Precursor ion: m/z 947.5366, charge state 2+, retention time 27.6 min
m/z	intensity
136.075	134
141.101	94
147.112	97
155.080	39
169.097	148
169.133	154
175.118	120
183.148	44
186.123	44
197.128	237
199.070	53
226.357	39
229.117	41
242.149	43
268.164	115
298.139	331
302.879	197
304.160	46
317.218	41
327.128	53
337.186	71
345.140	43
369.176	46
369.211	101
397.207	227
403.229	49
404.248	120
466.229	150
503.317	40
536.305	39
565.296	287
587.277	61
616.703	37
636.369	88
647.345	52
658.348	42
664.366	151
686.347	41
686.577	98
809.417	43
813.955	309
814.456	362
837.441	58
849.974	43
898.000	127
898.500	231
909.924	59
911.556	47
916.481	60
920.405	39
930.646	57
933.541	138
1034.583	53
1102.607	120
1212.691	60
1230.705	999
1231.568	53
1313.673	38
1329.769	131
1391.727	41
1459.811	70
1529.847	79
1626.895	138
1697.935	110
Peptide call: none found
Observed mass: 1893.059 Da

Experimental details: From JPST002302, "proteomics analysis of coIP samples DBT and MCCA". Organism(s): Mus musculus. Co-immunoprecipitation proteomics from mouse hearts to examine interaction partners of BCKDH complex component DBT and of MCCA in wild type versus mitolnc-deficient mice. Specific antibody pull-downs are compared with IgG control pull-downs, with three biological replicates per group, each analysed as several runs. The sample: genotype: wild type; treatment: anti-MCCA antibody pull-down. The proteins underwent trypsin digestion. Instrument = Q Exactive; fragmentation = HCD.